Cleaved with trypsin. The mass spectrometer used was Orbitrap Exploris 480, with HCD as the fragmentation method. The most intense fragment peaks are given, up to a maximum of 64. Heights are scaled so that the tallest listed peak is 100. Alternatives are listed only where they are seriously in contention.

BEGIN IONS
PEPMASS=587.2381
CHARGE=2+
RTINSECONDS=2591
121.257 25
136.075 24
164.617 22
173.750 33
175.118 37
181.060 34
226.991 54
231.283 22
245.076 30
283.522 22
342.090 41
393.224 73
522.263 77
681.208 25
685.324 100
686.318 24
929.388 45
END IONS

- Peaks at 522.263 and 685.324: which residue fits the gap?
  That is a gap of 163.061, so it matches tyrosine (Y) (residue mass 163.063).

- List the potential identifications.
  EDDEYEAFR [0.99]

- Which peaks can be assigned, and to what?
  immonium Y (136.075), y_1 (175.118), b_2 (245.076), b_3-18 (342.090), y_3 (393.224), y_4 (522.263), y_5 (685.324), y_7 (929.388)

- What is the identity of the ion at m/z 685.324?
  Ion y_5 is the peak at m/z 685.324: the last 5 residues (YEAFR), charge 1+.

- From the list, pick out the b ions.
  b2.

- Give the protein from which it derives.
  SURP and G-patch domain-containing protein 1 (SUGP1, Q8IWZ8), residues 615 to 623.